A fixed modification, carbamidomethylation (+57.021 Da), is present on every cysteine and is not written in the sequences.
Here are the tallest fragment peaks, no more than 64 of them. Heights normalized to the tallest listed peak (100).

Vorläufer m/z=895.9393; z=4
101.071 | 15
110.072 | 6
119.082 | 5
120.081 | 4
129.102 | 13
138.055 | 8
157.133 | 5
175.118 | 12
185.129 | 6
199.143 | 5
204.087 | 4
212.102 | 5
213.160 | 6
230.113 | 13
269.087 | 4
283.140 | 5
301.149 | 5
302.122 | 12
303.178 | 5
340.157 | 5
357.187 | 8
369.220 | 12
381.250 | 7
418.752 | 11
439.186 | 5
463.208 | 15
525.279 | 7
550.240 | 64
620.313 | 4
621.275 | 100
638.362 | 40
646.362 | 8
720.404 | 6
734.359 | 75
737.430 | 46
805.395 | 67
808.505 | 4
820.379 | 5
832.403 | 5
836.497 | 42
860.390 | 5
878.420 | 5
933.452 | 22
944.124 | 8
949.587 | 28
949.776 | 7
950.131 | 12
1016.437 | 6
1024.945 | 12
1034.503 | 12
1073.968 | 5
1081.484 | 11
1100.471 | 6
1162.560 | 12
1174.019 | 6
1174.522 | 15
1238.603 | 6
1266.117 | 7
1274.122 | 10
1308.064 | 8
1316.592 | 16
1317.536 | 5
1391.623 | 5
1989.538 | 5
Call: KNNPAIVVIGNNGQINYDHQNDGATQALASCQR (very strong)
Mods: only the fixed ones | Formula: C148H238N50O52S | Mass error: +1.2 ppm | Share of listed intensity explained: 85% | Cleavages seen: 22 of 32 | Source protein: Protein ERGIC-53 (Lman1, Q9D0F3) | Taxon: Mus musculus | Observed mass: 3579.728 Da | Stretches of unproven order: K1-N3, P4-A5, G10-N12, N16-Q20, N21-D22
Identified fragments: 101.071 is imm(Q), 110.072 is imm(H), 157.133 is AI-CO internal, 175.118 is y1, 185.129 is AI internal, 199.143 is VV internal, 212.102 is NP internal, 213.160 is IV internal, 230.113 is TQ internal, 283.140 is NPA internal, 301.149 is ATQ internal, 303.178 is y2, 340.157 is b3-NH3, 357.187 is b3, 369.220 is b7++, 381.250 is PAIV internal, 418.752 is b8++, 463.208 is y3, 525.279 is b5, 550.240 is y4, 621.275 is y5, 638.362 is b6, 646.362 is b13++, 720.404 is b7-NH3, 734.359 is y6, 737.430 is b7, 805.395 is y7, 808.505 is a8, 836.497 is b8, 933.452 is y8, 949.587 is b9, 1016.437 is y18-NH3++, 1024.945 is y18++, 1034.503 is y9, 1081.484 is y19++, 1162.560 is y11, 1174.019 is y21++, 1174.522 is y21++ isotope, 1238.603 is b23++, 1274.122 is b24++, 1308.064 is y24-NH3++, 1316.592 is y24++, 1391.623 is y13

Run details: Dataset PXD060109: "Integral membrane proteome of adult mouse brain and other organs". Sample species: Mus musculus. Proteins were cut into peptides with trypsin.